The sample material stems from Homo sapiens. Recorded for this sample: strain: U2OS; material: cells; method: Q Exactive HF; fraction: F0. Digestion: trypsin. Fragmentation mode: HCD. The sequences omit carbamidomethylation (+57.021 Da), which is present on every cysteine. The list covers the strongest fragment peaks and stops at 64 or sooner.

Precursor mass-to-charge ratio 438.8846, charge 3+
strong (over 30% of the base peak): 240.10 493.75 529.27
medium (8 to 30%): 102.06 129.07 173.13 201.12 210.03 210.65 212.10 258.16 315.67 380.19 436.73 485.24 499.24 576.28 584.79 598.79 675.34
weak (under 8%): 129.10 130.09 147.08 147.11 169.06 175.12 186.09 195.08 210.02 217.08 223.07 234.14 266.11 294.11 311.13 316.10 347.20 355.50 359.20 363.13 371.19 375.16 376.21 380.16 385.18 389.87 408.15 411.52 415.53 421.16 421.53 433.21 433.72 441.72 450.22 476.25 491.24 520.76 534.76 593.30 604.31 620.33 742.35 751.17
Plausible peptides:
* EQANLEDRSPR, probability 99%
Mods: none
Chemical formula: C52H87N19O21
Calculated monoisotopic mass: 1313.6324 Da
Mass error: -0.3 ppm
Bond coverage: 9 of 10
From protein: Melanoma-associated antigen 11 (MAGEA11, P43364)
Location: 68-78
Organism: Homo sapiens
Observed mass: 1313.632 Da
Order taken from the database: S9-P10
What each peak is: y1 at 175.12, y3 at 359.20, y4^2 at 258.16, y5^2 at 315.67, y6^2 at 380.19, y7^2 at 436.73, y8^2 at 493.75, y9^2 at 529.27, y10^2 at 593.30, y6-NH3 at 742.35, y6-H2O^2 at 371.19, y8-NH3^2 at 485.24, y9-NH3^2 at 520.76, y10-NH3^2 at 584.79, b2-H2O at 240.10, b3-H2O at 311.13, a1 at 102.06, precursor-NH3^3 at 433.21, internal AN at 186.09